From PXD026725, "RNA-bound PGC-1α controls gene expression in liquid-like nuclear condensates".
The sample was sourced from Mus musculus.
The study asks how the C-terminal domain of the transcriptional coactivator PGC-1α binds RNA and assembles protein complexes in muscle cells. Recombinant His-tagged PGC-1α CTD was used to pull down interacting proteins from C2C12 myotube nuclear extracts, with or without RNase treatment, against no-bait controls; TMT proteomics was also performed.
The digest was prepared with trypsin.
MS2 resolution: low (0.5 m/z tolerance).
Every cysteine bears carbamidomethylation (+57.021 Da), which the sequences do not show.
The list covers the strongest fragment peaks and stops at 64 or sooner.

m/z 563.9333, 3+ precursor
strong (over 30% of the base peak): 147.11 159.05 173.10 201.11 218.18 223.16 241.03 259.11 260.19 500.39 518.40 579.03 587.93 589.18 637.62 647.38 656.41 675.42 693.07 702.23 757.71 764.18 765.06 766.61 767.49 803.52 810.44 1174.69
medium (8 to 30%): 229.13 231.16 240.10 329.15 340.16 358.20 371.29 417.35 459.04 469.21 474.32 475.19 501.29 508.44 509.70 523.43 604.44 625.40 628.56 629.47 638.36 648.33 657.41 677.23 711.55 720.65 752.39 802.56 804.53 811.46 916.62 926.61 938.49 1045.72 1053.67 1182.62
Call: YSEKEDKYEEEIK 65%; or YSQ(+0.98)KEDKYEEEIK 15%
Measured neutral mass: 1688.778 Da
What each peak is under the best match:
| m/z | ion |
|---|---|
| 147.11 | y1 +K |
| 260.19 | y2 +I |
| 518.40 | y4 +EE |
| 647.38 | y5 +E |
| 810.44 | y6 +Y |
| 938.49 | y7 +K |
| 1053.67 | y8 +D |
| 1182.62 | y9 +E |
| 720.65 | y11^2 +EK |
| 764.18 | y12^2 +S |
| 508.44 | b4 |
| 752.39 | b6 +ED |
| 371.29 | y3-H2O |
| 711.55 | y11-H2O^2 |
| 223.16 | a2 |
| 648.33 | y5 isotope |
| 811.46 | y6 isotope |